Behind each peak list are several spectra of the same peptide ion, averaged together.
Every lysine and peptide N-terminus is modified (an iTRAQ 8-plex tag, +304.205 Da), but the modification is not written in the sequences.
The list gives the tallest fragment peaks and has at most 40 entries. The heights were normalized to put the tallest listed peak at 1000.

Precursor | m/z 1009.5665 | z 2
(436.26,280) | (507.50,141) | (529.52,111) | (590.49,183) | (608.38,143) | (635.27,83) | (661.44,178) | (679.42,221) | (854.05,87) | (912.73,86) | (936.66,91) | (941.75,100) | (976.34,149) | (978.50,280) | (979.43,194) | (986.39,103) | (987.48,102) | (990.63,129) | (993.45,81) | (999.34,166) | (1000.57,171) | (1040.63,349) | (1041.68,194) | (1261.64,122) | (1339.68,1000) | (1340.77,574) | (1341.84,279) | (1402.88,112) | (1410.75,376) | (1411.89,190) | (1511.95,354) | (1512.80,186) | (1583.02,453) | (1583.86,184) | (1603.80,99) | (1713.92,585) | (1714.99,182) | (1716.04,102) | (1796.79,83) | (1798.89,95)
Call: MATAPSDVLAVELLQR, 0.99
Mods: only the fixed ones
Calculated monoisotopic mass: 2017.1185 Da
Bonds covered: 8 of 15
Assignments:
mz,ion
1339.68,y12
1340.77,y12 M+1
1583.02,y15
1410.75,y13
1511.95,y14
1040.63,y9
436.26,b1
978.50,b7
679.42,b4
1041.68,y9 M+1
979.43,b7 M+1
1411.89,y13 M+1
1512.80,y14 M+1
1583.86,y15 M+1
590.49,b3-H2O
661.44,b4-H2O
1000.57,parent-H2O(2+)
608.38,b3
507.50,b2
1261.64,b10
529.52,y4
941.75,y8

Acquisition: Sample origin: Arabidopsis thaliana. Ions fragmented via CID. MS2 resolution: low (0.5 m/z tolerance).